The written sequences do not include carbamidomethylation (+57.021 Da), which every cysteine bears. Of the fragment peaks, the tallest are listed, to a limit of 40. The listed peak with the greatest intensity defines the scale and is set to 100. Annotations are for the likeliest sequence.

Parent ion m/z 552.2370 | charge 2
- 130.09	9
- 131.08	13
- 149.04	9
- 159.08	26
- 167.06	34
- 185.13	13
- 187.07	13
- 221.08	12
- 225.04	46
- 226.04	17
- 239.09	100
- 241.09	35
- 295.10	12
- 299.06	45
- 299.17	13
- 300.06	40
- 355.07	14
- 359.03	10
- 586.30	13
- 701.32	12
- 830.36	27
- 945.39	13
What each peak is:
a2: 131.08
b2: 159.08
y1: 185.13
y4: 586.30
y5: 701.32
y6: 830.36
y7: 945.39
Likeliest peptide: ASDEDCQLR(+10) (prob. 99%)
Modifications: a heavy SILAC label on R9; Molecular formula: C35[13C]6H68N10[15N]4O19S; Source protein: Myb/SANT-like DNA-binding domain-containing protein 7 (MSANTD7, A0A1W2PQ72); Location: 158-166; Neutral mass: 1102.459 Da

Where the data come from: Derived from Homo sapiens. Sample details: strain: HEK293T; material: nuclear extract pull-down; extract: mononucleosome pull-down, in-gel digest; bait: H2AK119ub1 mononucleosome and unmodified H2A mononucleosome mixed. Digest: trypsin. Tandem mass spectra were obtained on Q Exactive by means of HCD fragmentation.